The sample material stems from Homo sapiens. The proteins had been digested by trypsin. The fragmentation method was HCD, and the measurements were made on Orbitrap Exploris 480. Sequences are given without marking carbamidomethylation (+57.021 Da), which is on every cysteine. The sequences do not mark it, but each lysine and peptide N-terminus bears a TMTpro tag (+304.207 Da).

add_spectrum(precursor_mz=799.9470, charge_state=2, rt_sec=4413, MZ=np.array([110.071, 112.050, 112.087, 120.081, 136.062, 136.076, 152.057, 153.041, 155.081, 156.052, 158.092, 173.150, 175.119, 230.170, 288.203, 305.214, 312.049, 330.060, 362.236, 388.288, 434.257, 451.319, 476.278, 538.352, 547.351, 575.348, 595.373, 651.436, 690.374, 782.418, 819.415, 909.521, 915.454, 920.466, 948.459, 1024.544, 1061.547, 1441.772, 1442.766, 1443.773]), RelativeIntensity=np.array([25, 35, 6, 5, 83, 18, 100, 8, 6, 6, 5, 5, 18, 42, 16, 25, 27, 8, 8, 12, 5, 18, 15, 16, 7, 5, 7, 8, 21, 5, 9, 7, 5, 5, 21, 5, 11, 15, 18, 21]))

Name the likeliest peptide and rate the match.
#1 GNVDEELSK: very strong

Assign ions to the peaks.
[(305.214, "tag ion"), (362.236, "b1"), (451.319, "y1"), (476.278, "b2"), (538.352, "y2"), (547.351, "a3"), (575.348, "b3"), (651.436, "y3"), (690.374, "b4"), (819.415, "b5"), (909.521, "y5"), (920.466, "a6"), (948.459, "b6"), (1024.544, "y6"), (1061.547, "b7")]

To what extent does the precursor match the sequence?
Taking 799.9477 as the calculated m/z, the error equals -0.9 ppm.

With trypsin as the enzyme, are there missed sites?
No, none.